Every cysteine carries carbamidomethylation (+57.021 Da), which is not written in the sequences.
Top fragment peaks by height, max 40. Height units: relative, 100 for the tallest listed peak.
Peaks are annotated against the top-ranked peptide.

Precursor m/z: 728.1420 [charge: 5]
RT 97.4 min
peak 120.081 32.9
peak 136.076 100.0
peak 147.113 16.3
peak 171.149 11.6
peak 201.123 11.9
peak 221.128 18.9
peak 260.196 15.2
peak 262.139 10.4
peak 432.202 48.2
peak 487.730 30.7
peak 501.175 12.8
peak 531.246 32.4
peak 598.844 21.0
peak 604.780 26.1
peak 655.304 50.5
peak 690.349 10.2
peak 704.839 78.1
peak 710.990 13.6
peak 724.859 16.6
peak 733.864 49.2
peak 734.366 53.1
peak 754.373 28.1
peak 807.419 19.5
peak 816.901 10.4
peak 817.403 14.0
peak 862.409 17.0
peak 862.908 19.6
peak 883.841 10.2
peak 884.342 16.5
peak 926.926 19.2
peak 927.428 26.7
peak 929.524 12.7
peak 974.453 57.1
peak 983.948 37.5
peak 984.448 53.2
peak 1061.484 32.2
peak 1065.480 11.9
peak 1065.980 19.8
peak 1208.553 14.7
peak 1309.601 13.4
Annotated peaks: 147.113: y1, 262.139: y2, 974.453: y9, 487.730: y9 2+, 1061.484: y10, 531.246: y10 2+, 1208.553: y11, 604.780: y11 2+, 1309.601: y12, 655.304: y12 2+, 704.839: y13 2+, 754.373: y14 2+, 432.202: b3, 690.349: b11 2+, 733.864: b12 2+, 862.409: b14 2+, 926.926: b15 2+, 983.948: b16 2+, 1065.480: b17 2+, 724.859: b12-H2O 2+, 201.123: internal IS, 501.175: internal PCEN, 120.081: Imm-F, 136.076: Imm-Y, 734.366: b12 2+ isotope, 862.908: b14 2+ isotope, 927.428: b15 2+ isotope, 984.448: b16 2+ isotope, 1065.980: b17 2+ isotope
Rank 1: FFHPEARFISFSPCENYVVTFSPTGDRGEDK
Reliability: fairly high
Modified residues: only the fixed ones
Molecular formula: C165H234N42O50S
Calculated monoisotopic mass: 3635.6780 Da
Share of listed intensity explained: 85%
Bonds covered: 14 of 30
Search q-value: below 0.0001
Observed mass: 3635.674 Da
Residues whose order the peaks leave open: F1-H3, P4-F11, P13-C14, P23-E29

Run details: The sample derives from Trichoplusia ni. Recorded for this sample: strain: High Five cells; material: purified recombinant human UBR4/KCMF1/CALM1 complex with copurified insect proteins; extract: HisTrap affinity and size-exclusion purification. Protein digestion was performed with trypsin. Peptides were fragmented with HCD and the spectra were recorded on Orbitrap Exploris 480.